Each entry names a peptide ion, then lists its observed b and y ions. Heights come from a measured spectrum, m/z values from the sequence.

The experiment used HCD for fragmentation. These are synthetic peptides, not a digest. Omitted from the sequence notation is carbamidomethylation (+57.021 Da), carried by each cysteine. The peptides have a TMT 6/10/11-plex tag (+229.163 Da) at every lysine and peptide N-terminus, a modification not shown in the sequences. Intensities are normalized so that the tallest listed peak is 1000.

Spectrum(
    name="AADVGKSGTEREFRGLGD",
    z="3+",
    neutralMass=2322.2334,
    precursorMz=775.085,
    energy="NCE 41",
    peakList={976.505: (20, "y16^2"), 949.485: (20, "y8"), 918.992: (110, "y15^2"), 903.991: (30, "b13^2"), 840.947: (30, "y13^2"), 830.457: (40, "b12^2"), 793.384: (70, "y7"), 765.936: (20, "b11^2"), 687.885: (70, "b10^2"), 664.341: (230, "y6"), 662.318: (10, "y12^2"), 643.361: (70, "b5"), 623.364: (40, "b9^2"), 618.802: (10, "y11^2"), 586.340: (100, "b4"), 572.840: (40, "b8^2"), 544.329: (50, "b7^2"), 517.273: (50, "y5"), 500.813: (90, "b6^2"), 487.271: (1000, "b3"), 475.246: (80, "y8^2"), 372.244: (200, "b2"), 361.172: (10, "y4"), 301.207: (440, "b1"), 191.066: (70, "y2"), 134.045: (50, "y1")}
)

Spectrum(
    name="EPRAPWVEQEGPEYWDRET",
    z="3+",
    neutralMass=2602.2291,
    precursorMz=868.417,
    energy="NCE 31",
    peakList={1508.770: (30, "b11"), 1451.748: (20, "b10"), 1409.597: (90, "y11"), 1322.705: (20, "b9"), 1281.538: (120, "y10"), 1194.647: (70, "b8"), 1152.496: (410, "y9"), 1123.019: (480, "y18^2"), 1100.021: (320, "b16^2"), 1095.474: (170, "y8"), 1065.604: (60, "b7"), 1042.507: (50, "b15^2"), 998.421: (50, "y7"), 966.536: (40, "b6"), 949.468: (300, "b14^2"), 869.379: (460, "y6"), 867.936: (590, "b13^2"), 803.415: (40, "b12^2"), 754.888: (490, "b11^2"), 726.378: (940, "b10^2"), 706.315: (190, "y5"), 683.404: (30, "b4"), 661.856: (470, "b9^2"), 612.367: (40, "b3"), 597.827: (810, "b8^2"), 576.751: (50, "y9^2"), 548.241: (130, "y8^2"), 533.306: (270, "b7^2"), 520.236: (130, "y4"), 483.772: (230, "b6^2"), 456.266: (20, "b2"), 405.209: (1000, "y3"), 390.732: (20, "b5^2"), 359.213: (890, "b1"), 342.206: (140, "b4^2"), 306.687: (330, "b3^2"), 249.108: (20, "y2"), 120.066: (40, "y1")}
)

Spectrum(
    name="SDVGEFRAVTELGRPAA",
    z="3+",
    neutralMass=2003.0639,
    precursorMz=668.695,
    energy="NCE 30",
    peakList={984.547: (60, "y10"), 913.510: (40, "y9"), 873.970: (30, "b14^2"), 864.430: (20, "b6"), 844.442: (30, "y16^2"), 814.442: (80, "y8"), 795.920: (40, "b13^2"), 786.928: (280, "y15^2"), 767.409: (50, "b12^2"), 737.394: (30, "y14^2"), 717.362: (460, "b5"), 713.394: (30, "y7"), 710.867: (170, "b11^2"), 646.346: (10, "b10^2"), 644.362: (1000, "y12^2"), 595.822: (30, "b9^2"), 588.319: (30, "b4"), 584.352: (100, "y6"), 570.828: (10, "y11^2"), 531.298: (30, "b3"), 510.769: (100, "b7^2"), 471.267: (40, "y5"), 432.229: (250, "b2"), 317.202: (10, "b1"), 258.145: (140, "y3")}
)

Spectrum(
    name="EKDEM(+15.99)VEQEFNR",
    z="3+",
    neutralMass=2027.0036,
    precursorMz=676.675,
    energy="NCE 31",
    peakList={1197.521: (160, "y9"), 1068.478: (20, "y8"), 927.453: (180, "b11^2"), 921.442: (90, "y7"), 870.432: (30, "b10^2"), 835.406: (40, "y11^2"), 822.374: (120, "y6"), 796.898: (300, "b9^2"), 732.376: (150, "b8^2"), 693.331: (190, "y5"), 668.347: (240, "b7^2"), 603.826: (150, "b6^2"), 565.273: (30, "y4"), 554.291: (210, "b5^2"), 480.774: (300, "b4^2"), 436.230: (180, "y3"), 416.252: (1000, "b3^2"), 358.739: (30, "b2^2"), 175.119: (200, "y1")}
)

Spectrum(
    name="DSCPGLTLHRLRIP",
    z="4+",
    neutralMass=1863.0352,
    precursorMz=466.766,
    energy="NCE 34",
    peakList={746.334: (70, "b5"), 636.899: (1000, "y11^2"), 592.260: (300, "b3"), 588.372: (740, "y10^2"), 559.861: (250, "y9^2"), 503.319: (300, "y8^2"), 498.340: (40, "y4"), 452.796: (50, "y7^2"), 432.229: (250, "b2"), 424.935: (190, "y11^3"), 396.254: (30, "y6^2"), 385.256: (20, "y3"), 345.197: (130, "b1"), 116.071: (40, "y1")}
)

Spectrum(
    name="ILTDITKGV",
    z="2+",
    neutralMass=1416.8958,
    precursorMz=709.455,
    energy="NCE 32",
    peakList={1075.656: (590, "y8"), 962.572: (420, "y7"), 886.545: (100, "b6"), 861.524: (230, "y6"), 785.497: (210, "b5"), 746.497: (800, "y5"), 672.413: (930, "b4"), 650.916: (330, "b8^2"), 633.413: (340, "y4"), 622.405: (690, "b7^2"), 557.386: (210, "b3"), 532.366: (210, "y3"), 456.338: (510, "b2"), 343.254: (1000, "b1")}
)